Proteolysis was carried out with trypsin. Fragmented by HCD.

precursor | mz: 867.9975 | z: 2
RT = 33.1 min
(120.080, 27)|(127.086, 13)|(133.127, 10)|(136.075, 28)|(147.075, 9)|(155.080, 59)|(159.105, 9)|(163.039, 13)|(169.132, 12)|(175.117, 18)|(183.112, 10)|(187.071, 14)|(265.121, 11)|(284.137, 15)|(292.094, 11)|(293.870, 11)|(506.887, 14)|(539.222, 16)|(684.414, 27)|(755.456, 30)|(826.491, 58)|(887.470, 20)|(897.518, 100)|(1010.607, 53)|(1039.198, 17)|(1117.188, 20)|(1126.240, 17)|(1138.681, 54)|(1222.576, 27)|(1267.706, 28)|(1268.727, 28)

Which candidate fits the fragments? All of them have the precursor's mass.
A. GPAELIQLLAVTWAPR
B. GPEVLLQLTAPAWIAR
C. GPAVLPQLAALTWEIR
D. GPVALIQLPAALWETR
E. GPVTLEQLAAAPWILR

Answer: E
Matched b and y ion counts: 3 for A, 2 for B, 3 for C, 2 for D and 9 for E.

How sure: 99%
Peak annotations: y8 897.518, b2 155.080, y7 826.491, y10 1138.681, y9 1010.607, y6 755.456, y11 1267.706, y5 684.414, y1 175.117, int. PW 284.137, a2 127.086